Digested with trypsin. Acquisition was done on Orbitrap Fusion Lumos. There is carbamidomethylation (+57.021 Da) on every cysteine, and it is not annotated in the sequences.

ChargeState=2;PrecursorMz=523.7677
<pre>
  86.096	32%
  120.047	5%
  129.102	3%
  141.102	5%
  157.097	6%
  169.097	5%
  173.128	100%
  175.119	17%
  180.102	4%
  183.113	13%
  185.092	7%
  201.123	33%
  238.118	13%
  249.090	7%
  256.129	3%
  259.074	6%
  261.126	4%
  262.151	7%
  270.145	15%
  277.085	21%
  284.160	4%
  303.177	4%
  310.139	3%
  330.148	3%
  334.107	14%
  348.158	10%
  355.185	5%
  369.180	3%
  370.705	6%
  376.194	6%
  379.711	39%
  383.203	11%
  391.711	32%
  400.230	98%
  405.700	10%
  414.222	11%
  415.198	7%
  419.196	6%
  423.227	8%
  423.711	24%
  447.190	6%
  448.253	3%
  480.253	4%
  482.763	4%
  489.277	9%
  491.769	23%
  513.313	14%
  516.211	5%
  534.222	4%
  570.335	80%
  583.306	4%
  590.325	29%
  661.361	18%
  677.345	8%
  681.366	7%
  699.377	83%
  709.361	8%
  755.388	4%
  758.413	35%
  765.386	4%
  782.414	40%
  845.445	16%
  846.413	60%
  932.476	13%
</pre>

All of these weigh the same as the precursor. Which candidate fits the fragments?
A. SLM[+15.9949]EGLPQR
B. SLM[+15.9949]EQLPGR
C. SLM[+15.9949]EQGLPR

A fits best.

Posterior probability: 99%
Labelled peaks:
- Imm-L/I, 86.096
- a2, 173.128
- y1, 175.119
- b2-H2O, 183.113
- b2, 201.123
- internal-M[+15.9949]E-CO, 249.090
- internal-M[+15.9949]E-H2O, 259.074
- internal-LM[+15.9949], 261.126
- internal-M[+15.9949]E, 277.085
- b3-CH4SO, 284.160
- y2, 303.177
- b3-H2O, 330.148
- internal-M[+15.9949]EG, 334.107
- b3, 348.158
- y3-NH3, 383.203
- y7-CH4SO++, 391.711
- y3, 400.230
- y7-NH3++, 415.198
- y7++, 423.711
- internal-LM[+15.9949]EG, 447.190
- y8-CH4SO++, 448.253
- y8++, 480.253
- precursor-CH4SO++, 491.769
- y4, 513.313
- b5-H2O, 516.211
- b5, 534.222
- y5, 570.335
- b6-CH4SO, 583.306
- y6-H2O, 681.366
- y6, 699.377
- y7-CH4SO, 782.414
- y7, 846.413
Likely also present: LSSPATLNSR, charge 2, m/z 523.28; its peaks: y2 262.151, y3 376.194, y4 489.277, y5 590.325, y6 661.361, y7 758.413, y8 845.445, y9 932.476